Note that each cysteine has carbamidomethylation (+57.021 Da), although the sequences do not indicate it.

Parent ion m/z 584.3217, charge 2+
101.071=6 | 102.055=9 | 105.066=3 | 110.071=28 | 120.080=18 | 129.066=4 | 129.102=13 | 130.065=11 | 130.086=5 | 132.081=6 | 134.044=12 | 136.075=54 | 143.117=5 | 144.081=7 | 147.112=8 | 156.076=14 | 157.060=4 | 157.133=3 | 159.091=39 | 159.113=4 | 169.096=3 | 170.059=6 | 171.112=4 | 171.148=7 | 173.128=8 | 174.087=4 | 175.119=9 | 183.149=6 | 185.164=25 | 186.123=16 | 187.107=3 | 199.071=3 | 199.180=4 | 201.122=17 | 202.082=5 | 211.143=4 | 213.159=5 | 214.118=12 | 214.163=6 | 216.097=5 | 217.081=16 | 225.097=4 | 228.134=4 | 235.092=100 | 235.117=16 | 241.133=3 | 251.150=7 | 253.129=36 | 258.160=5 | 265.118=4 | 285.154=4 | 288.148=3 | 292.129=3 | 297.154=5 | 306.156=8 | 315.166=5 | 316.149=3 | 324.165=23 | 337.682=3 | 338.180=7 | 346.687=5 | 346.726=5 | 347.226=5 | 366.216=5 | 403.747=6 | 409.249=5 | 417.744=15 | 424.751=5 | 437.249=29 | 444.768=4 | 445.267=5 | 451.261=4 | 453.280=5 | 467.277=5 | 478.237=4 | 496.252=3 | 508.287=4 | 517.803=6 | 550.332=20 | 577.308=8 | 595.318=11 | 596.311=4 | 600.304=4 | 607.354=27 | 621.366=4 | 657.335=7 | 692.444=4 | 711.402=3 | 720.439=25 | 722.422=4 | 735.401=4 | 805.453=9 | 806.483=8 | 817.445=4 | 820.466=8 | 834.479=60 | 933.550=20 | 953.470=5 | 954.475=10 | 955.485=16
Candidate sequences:
1. VSHLLGINVTD (99%)
Modifications: none
Elemental formula: C51H86N14O17
Precursor mass error: -0.6 ppm
Bond coverage: 9 of 10
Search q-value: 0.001
Source protein: Myosin-9 (MYH9, P35579)
Taxon: Homo sapiens
Observed mass: 1166.629 Da
Ion assignments: 134.044: y1 +D, 235.092: y2 +T, 187.107: b2 +VS, 324.165: b3 +H, 437.249: b4 +L, 550.332: b5 +L, 607.354: b6 +G, 720.439: b7 +I, 834.479: b8 +N, 417.744: b8^2, 933.550: b9 +V, 467.277: b9^2, 517.803: b10^2 +T, 217.081: y2-18, 316.149: y3-18, 169.096: b2-18, 306.156: b3-18, 159.113: a2, 692.444: a7, 806.483: a8, 285.154: int. GIN, 297.154: int. NVT-18, 315.166: int. NVT, 338.180: int. SHL, 451.261: int. SHLL, 110.071: immonium H

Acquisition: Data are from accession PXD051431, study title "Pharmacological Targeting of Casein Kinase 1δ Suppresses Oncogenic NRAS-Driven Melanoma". Taxonomy: Homo sapiens. Digestion was done with trypsin. Run on Q Exactive, fragmented with HCD.